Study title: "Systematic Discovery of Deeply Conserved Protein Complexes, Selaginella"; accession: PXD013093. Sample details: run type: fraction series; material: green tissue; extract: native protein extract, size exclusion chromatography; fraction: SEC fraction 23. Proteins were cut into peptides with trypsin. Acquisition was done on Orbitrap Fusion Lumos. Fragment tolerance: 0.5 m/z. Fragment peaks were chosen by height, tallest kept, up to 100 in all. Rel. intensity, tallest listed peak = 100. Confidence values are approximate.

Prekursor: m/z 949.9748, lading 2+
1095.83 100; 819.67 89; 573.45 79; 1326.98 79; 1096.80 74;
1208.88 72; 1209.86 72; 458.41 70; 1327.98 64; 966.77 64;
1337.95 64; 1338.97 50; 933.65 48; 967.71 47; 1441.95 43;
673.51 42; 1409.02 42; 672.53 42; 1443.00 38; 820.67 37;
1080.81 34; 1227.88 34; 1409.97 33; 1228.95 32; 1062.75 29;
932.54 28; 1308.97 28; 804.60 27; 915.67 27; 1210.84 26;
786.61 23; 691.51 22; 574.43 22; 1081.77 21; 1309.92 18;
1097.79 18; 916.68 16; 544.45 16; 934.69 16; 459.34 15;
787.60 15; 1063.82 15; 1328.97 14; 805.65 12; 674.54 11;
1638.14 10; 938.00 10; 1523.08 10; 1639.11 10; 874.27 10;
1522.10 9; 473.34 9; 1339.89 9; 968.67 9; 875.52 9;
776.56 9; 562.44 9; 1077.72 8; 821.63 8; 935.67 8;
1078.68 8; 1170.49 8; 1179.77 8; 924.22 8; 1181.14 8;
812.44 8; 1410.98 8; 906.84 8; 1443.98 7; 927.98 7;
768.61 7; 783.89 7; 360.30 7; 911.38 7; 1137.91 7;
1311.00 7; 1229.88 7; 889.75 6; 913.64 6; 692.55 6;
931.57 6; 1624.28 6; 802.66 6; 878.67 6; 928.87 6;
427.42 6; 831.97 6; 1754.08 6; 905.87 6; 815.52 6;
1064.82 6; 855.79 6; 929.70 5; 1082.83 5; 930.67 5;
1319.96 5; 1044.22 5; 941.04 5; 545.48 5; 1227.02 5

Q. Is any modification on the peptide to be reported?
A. No modifications to list.

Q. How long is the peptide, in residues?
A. 16 amino acid residues.

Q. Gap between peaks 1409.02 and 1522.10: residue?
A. A residue mass of 113.08, that of leucine or isoleucine (L/I), matches the observed gap of 113.08.

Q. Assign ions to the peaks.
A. 458.41 [y(4)], 573.45 [y(5)], 672.53 [y(6)], 819.67 [y(7)], 966.77 [y(8)], 1095.83 [y(9)], 1208.88 [y(10)], 1337.95 [y(11)], 1409.02 [y(12)], 1522.10 [y(13)], 562.44 [b(5)], 691.51 [b(6)], 804.60 [b(7)], 933.65 [b(8)], 1080.81 [b(9)], 1227.88 [b(10)], 1326.98 [b(11)], 1441.95 [b(12)], 1638.14 [b(14)], 802.66 [y(7)-NH3], 1077.72 [y(9)-H2O], 1319.96 [y(11)-H2O], 360.30 [b(3)-H2O], 473.34 [b(4)-H2O], 544.45 [b(5)-H2O], 673.51 [b(6)-H2O], 786.61 [b(7)-H2O], 915.67 [b(8)-H2O], 1062.75 [b(9)-H2O], 1308.97 [b(11)-H2O], 459.34 [y(4) isotope], 574.43 [y(5) isotope], 674.54 [b(6)-H2O isotope], 692.55 [b(6) isotope], 787.60 [b(7)-H2O isotope], 805.65 [b(7) isotope], 820.67 [y(7) isotope], 916.68 [b(8)-H2O isotope], 934.69 [b(8) isotope], 967.71 [y(8) isotope], 1063.82 [b(9)-H2O isotope], 1081.77 [b(9) isotope], 1096.80 [y(9) isotope], 1228.95 [b(10) isotope], 1309.92 [b(11)-H2O isotope], 1327.98 [b(11) isotope], 1338.97 [y(11) isotope], 1409.97 [y(12) isotope], 1443.00 [b(12) isotope], 1523.08 [y(13) isotope], 1639.11 [b(14) isotope]

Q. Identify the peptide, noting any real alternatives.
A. EFTLAEIEFFVDPVDK, probability 99%

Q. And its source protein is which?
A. glycine--tRNA ligase (SELMODRAFT_268427, D8SD08), residues 282 to 297; it is shared, with other genes numbering 1.